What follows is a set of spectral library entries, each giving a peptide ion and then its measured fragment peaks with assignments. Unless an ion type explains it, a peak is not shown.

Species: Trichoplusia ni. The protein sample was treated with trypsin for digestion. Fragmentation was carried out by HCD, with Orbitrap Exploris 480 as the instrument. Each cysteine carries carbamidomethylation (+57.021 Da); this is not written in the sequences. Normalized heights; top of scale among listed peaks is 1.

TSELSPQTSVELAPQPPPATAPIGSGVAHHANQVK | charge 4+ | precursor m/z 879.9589
157.133[0.09] int(LA-CO)
185.128[0.10] int(LA)
195.114[0.04] int(PP)
198.124[0.08] int(PQ-CO)
215.139[0.04] int(EL-CO)
226.118[0.40] int(PQ)
243.135[0.04] int(EL)
300.120[0.06] b3-H2O
314.172[0.05] int(ELA)
318.129[0.05] b3
327.167[0.06] int(PQT)
363.203[0.04] int(PPPA)
431.214[0.06] b4
518.245[0.05] b5
559.321[0.04] y5
585.648[0.07] y18^3
617.999[0.29] y19^3
642.310[0.08] int(PQTSVE)
650.350[0.68] y20^3
696.379[0.08] y6
707.882[0.09] y14^2
793.924[0.04] y16^2
829.448[0.04] y17^2
833.439[0.05] y7
877.967[0.23] y18^2
904.476[0.05] y8
917.990[0.04] y19-NH3^2
926.496[0.42] y19^2
966.018[0.06] y20-H2O^2
975.021[1.00] y20^2
1087.581[0.12] y22^2
1141.534[0.04] b11-H2O
1159.550[0.09] b11
1204.621[0.07] y12
1254.627[0.03] b12-H2O
1343.673[0.09] b13
1414.751[0.14] y14
1485.793[0.04] y15
1754.940[0.04] y18
Match confidence: 0.99

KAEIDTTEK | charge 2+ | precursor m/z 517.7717
129.102[1.00] y1-H2O
130.086[0.21] y1-NH3
147.113[0.28] y1
182.129[0.04] b2-H2O
183.113[0.07] b2-NH3
200.139[0.09] b2
201.088[0.04] int(AE)
258.145[0.11] y2-H2O
276.155[0.12] y2
311.174[0.04] b3-H2O
312.155[0.06] b3-NH3
329.184[0.04] b3
377.202[0.09] y3
429.199[0.03] int(AEID)
442.268[0.04] b4
460.242[0.03] y4-H2O
478.251[0.21] y4
508.767[0.07] precursor-H2O^2
509.259[0.20] precursor-NH3^2
540.271[0.03] b5-NH3
557.292[0.09] b5
593.278[0.15] y5
640.336[0.03] b6-H2O
706.362[0.18] y6
741.375[0.06] b7-H2O
759.387[0.05] b7
817.394[0.08] y7-H2O
835.404[0.38] y7
870.419[0.05] b8-H2O
888.429[0.12] b8
906.441[0.75] y8
Match confidence: 0.99